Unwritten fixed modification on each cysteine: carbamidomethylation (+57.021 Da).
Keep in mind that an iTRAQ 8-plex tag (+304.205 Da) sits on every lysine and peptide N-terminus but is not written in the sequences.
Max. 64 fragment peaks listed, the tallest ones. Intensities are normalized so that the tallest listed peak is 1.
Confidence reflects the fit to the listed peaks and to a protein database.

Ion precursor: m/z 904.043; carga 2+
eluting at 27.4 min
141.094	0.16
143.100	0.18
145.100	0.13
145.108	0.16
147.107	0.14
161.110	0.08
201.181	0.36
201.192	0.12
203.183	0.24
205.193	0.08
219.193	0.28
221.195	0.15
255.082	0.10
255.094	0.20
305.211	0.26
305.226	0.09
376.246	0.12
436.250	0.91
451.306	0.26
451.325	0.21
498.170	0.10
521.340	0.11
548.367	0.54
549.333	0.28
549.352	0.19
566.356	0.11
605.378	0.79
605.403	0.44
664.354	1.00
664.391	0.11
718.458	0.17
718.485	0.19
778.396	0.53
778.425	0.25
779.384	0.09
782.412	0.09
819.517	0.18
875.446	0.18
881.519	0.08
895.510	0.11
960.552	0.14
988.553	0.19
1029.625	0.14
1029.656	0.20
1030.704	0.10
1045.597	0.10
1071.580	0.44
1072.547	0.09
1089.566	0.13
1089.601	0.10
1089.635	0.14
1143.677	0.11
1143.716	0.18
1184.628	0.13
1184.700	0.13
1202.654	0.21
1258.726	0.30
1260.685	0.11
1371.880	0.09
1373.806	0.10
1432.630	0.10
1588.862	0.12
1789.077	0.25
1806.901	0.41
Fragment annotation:
| m/z | ion |
|---|---|
| 451.325 | y1 |
| 548.367 | y2 |
| 605.403 | y3 |
| 718.485 | y4 |
| 819.517 | y5 |
| 1029.656 | y7 |
| 1143.716 | y8 |
| 1258.726 | y9 |
| 436.250 | b1 |
| 549.333 | b2 |
| 664.354 | b3 |
| 778.396 | b4 |
| 875.446 | b5 |
| 988.553 | b6 |
| 1089.601 | b7 |
| 1202.654 | b8 |
| 1071.580 | b7-18 |
| 1072.547 | b7-17 |
| 521.340 | a2 |
| 895.510 | precursor-17^2+ |
| 305.211 | cleaved tag |
Candidates:
- MIDNPLTLGPK (prob. 0.99)
Mods: only the fixed ones
Chemical formula: C67[13C]14H139N19[15N]2O22S
Calculated mass: 1806.0535 Da
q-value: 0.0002
Stretches of unproven order: none

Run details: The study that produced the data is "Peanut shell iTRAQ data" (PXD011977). Sample organism: Arachis hypogaea. Experimental condition: run type: fraction series; material: shell; extract: high-pH reversed-phase peptide fraction; itraq channels: mixed treatment conditions. Digestion of the proteins employed trypsin. Instrument: TripleTOF 5600.